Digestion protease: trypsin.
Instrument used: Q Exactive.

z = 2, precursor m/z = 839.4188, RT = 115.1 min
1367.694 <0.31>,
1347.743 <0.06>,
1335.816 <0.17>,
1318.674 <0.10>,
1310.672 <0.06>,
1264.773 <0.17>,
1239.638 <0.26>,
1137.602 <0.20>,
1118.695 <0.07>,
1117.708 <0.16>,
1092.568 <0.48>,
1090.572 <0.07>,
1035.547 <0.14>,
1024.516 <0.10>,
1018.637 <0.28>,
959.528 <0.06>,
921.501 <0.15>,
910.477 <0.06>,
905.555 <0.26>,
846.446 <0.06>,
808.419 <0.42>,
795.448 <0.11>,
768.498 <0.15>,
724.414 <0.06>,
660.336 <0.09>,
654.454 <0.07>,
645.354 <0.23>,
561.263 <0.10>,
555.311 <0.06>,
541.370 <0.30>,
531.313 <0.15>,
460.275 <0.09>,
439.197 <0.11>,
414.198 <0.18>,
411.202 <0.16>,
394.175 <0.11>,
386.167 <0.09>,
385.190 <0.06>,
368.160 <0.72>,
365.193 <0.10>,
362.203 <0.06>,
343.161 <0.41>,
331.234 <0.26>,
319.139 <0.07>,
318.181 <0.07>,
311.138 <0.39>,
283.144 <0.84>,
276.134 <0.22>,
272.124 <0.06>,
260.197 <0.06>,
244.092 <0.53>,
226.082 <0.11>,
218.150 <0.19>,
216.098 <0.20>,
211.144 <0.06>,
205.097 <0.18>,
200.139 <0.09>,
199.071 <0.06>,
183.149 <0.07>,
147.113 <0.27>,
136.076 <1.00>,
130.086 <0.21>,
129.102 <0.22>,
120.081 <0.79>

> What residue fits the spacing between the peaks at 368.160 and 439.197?
The spacing of 71.037 matches alanine (A), whose residue mass is 71.037.

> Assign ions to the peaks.
147.11 y1 | 260.20 y2 | 331.23 y3 | 460.28 y4 | 531.31 y5 | 645.35 y6 | 808.42 y7 | 921.50 y8 | 1035.55 y9 | 1092.57 y10 | 1239.64 y11 | 1310.67 y12 | 1367.69 y13 | 311.14 b2 | 368.16 b3 | 439.20 b4 | 129.10 y1-H2O | 130.09 y1-NH3 | 283.14 a2 | 411.20 a4 | 205.10 int. FG | 272.12 int. AEA | 276.13 int. FGA | 319.14 int. FGN | 386.17 int. NAEA | 120.08 F immonium | 136.08 Y immonium

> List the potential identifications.
YFGAFGNLYNAEAIK [99%]